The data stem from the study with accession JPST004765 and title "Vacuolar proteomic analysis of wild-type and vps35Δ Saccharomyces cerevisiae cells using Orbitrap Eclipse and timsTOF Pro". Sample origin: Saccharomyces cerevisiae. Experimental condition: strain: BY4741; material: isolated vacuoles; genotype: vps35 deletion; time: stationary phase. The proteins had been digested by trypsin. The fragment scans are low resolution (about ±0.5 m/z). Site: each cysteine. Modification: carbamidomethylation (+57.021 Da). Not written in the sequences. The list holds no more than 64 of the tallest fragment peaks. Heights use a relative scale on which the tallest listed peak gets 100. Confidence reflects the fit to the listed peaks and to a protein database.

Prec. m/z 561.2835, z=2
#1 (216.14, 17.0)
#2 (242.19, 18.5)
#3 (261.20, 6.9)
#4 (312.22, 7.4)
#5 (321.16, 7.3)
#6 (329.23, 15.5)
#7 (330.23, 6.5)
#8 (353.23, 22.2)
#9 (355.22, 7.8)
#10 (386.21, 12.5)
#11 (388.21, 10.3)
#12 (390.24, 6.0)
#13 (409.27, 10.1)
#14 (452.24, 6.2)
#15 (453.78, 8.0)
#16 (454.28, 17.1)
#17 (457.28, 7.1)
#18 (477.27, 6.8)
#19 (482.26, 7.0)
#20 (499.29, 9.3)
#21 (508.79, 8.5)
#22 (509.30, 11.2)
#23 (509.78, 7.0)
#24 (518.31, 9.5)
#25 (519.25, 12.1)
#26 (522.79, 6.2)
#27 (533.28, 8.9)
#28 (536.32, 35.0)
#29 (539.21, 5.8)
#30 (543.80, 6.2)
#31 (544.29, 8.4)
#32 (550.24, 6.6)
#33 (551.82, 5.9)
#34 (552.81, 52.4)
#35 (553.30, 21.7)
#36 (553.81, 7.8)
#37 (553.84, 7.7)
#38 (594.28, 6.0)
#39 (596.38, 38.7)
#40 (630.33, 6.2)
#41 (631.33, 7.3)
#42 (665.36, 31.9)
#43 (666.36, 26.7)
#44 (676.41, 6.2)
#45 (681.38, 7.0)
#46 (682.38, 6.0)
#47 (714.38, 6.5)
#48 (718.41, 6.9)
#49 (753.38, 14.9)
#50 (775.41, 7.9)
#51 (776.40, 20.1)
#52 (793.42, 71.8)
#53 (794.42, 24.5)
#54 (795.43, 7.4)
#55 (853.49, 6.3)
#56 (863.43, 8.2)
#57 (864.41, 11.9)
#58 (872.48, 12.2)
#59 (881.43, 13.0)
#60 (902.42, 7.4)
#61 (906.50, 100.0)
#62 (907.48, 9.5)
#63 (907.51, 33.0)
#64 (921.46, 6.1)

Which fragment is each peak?
261.20 -> y2 +NK, 536.32 -> y4 +QF, 665.36 -> y5 +E, 793.42 -> y6 +Q, 906.50 -> y7 +L, 453.78 -> y7^2, 216.14 -> b2 +SQ, 329.23 -> b3 +L, 457.28 -> b4 +Q, 714.38 -> b6 +EQ, 390.24 -> y3-H2O, 519.25 -> y4-NH3, 775.41 -> y6-H2O, 776.40 -> y6-NH3, 312.22 -> b3-NH3, 794.42 -> y6 13C, 907.48 -> y7 13C

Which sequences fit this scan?
1. SQLQEQFNK (confidence 99%)

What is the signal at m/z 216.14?
m/z 216.14 = b2; the first 2 residues (SQ), charge 1+.